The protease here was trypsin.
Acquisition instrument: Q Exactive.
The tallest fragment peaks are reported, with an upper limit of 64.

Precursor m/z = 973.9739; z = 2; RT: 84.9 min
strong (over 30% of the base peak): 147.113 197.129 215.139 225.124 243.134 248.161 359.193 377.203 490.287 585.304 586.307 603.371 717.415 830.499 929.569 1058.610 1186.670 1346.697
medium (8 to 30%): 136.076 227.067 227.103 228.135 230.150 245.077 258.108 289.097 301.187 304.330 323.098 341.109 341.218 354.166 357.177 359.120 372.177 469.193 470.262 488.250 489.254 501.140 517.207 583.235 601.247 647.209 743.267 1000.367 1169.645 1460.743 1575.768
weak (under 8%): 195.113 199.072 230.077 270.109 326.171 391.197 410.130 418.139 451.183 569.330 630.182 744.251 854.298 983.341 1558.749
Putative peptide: ELEDNC[Carbamidomethyl]QEVLNLIETK (99%)
PTMs: carbamidomethylation on C6
Error: +1.5 ppm
Matched intensity: 79%
Cleavages seen: 14 of 15
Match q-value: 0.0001
Peak labels:
147.113  y1
248.161  y2
377.203  y3
490.287  y4
603.371  y5
717.415  y6
830.499  y7
929.569  y8
1058.610  y9
1186.670  y10
1346.697  y11
1460.743  y12
1575.768  y13
243.134  b2
372.177  b3
601.247  b5
230.150  y2-H2O
359.193  y3-H2O
1169.645  y10-NH3
1558.749  y13-NH3
225.124  b2-H2O
354.166  b3-H2O
469.193  b4-H2O
583.235  b5-H2O
743.267  b6-H2O
744.251  b6-NH3
1000.367  b8-H2O
215.139  a2
227.067  internal ED-H2O
228.135  internal LN
230.077  internal DN
245.077  internal ED
258.108  internal QE
289.097  internal C[Carbamidomethyl]Q
341.109  internal EDN-H2O
341.218  internal LNL
357.177  internal QEV
359.120  internal EDN
418.139  internal C[Carbamidomethyl]QE
470.262  internal QEVL
517.207  internal C[Carbamidomethyl]QEV